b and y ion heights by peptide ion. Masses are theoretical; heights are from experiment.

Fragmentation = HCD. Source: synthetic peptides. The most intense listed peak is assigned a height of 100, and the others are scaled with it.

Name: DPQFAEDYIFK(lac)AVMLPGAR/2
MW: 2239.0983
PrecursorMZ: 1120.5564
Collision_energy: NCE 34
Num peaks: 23
175.119 27 y1
213.087 8 b2
303.178 4 y3
341.146 42 b3
400.230 100 y4
488.214 29 b4
513.314 35 y5
559.251 18 b5
644.355 30 y6
688.294 18 b6
743.423 24 y7
803.321 12 b7
814.460 45 y8
966.384 15 b8
1014.576 29 y9
1079.468 6 b9
1161.645 76 y10
1274.729 47 y11
1437.792 33 y12
1552.819 33 y13
1681.862 37 y14
1752.899 35 y15
1899.967 11 y16

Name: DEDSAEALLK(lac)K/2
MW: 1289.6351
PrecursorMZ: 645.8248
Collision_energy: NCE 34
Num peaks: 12
147.113 86 y1
245.077 100 b2
347.229 97 y2
360.104 45 b3
447.136 16 b4
460.313 41 y3
573.397 64 y4
644.434 67 y5
773.477 43 y6
844.514 47 y7
931.546 41 y8
1046.573 58 y9

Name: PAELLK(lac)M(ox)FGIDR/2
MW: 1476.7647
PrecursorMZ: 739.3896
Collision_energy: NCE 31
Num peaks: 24
169.097 58 b2
175.119 72 y1
298.140 100 b3
403.230 25 y3
411.224 39 b4
436.233 3 b7²⁺
460.251 17 y4
477.739 1 y7²⁺
524.308 12 b5
534.281 3 y8²⁺
590.823 1 y9²⁺
652.334 2 b11²⁺
655.345 7 y10²⁺
690.863 5 y11²⁺
724.424 12 b6
754.355 24 y6
871.459 3 b7
954.471 29 y7
1067.555 31 y8
1075.549 7 b9
1180.639 10 y9
1303.660 1 b11
1309.682 18 y10
1380.719 3 y11

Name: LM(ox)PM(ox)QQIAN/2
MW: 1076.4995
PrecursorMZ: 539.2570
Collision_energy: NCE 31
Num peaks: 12
133.061 100 y1
204.098 51 y2
261.127 23 b2
317.182 3 y3
358.180 1 b3
445.241 1 y4
505.215 14 b4
633.273 17 b5
761.332 36 b6
874.416 15 b7
945.453 12 b8
964.423 1 y8

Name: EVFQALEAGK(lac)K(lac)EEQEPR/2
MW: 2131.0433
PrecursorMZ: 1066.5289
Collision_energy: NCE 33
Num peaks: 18
175.119 25 y1
229.118 29 b2
272.172 57 y2
401.214 7 y3
529.273 16 y4
575.282 15 b5
658.315 16 y5
658.328 16 y10²⁺
688.366 9 b6
787.358 28 y6
987.474 35 y7
1187.590 24 y8
1244.612 100 y9
1315.649 82 y10
1444.691 80 y11
1557.776 45 y12
1603.785 8 b13
1628.813 30 y13

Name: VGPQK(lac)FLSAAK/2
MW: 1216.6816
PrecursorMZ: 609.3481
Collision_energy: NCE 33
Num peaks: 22
147.113 20 y1
157.097 6 b2
218.150 16 y2
254.150 2 b3
289.187 9 y3
291.666 1 b5²⁺
376.219 26 y4
382.208 3 b4
482.777 6 y8²⁺
489.303 15 y5
531.303 100 y9²⁺
559.814 27 y10²⁺
582.325 3 b5
636.372 40 y6
729.393 3 b6
836.488 44 y7
842.477 1 b7
964.546 20 y8
1000.546 1 b9
1061.599 11 y9
1071.583 1 b10
1118.620 13 y10

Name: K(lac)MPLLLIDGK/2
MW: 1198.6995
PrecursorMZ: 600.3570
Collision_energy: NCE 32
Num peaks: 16
147.113 10 y1
204.134 11 y2
319.161 9 y3
332.164 24 b2
429.217 2 b3
432.245 12 y4
434.779 23 y8²⁺
527.304 1 b9²⁺
542.301 2 b4
545.329 15 y5
655.385 1 b5
658.413 15 y6
768.469 2 b6
771.497 9 y7
868.550 100 y8
999.591 5 y9